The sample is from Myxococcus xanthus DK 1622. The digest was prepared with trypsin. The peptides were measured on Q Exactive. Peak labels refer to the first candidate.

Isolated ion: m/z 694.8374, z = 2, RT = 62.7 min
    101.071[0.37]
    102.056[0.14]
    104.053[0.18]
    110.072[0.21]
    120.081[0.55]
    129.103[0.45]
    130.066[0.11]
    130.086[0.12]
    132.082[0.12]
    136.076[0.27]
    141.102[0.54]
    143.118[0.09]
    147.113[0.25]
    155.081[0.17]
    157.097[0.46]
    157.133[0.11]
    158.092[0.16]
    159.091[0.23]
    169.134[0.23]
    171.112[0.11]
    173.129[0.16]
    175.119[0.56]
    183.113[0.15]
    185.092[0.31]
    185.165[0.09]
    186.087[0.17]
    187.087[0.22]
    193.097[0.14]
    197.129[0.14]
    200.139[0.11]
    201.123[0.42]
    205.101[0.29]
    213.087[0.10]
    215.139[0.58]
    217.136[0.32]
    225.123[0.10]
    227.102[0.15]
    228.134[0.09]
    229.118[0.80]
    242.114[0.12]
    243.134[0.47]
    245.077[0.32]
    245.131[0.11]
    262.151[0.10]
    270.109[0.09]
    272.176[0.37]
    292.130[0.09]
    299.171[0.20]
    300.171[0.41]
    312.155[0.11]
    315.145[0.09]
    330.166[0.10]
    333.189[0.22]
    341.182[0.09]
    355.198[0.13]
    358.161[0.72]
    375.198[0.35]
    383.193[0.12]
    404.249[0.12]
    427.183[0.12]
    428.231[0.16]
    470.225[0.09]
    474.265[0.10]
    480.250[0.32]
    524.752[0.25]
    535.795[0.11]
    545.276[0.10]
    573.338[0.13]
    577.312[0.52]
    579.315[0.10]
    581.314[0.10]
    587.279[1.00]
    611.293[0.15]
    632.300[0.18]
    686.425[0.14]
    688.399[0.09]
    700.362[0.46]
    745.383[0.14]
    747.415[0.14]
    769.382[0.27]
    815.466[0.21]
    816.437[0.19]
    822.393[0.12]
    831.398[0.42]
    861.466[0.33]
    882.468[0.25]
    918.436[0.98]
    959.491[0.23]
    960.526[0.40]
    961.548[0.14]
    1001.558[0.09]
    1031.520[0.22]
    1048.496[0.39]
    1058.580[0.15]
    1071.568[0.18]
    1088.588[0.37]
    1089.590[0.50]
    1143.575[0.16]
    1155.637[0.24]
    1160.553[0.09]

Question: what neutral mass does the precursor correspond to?
(m/z − 1.00728) × 2 = 1387.660 Da.

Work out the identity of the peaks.
175.119  y1
375.198  y3
587.279  y5
700.362  y6
831.398  y7
918.436  y8
1031.520  y9
1160.553  y10
229.118  b2
358.161  b3
158.092  y1-NH3
201.123  a2
330.166  a3
102.056  E immonium
104.053  M immonium

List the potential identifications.
LDELSMLPDAER
Probability: 99%
Probably mixed in: LWQVSEQLTGVK (2+, m/z 694.38): y1 147.113, b2 300.171, y4 404.249, b3 428.231, y8 861.466, y10 1088.588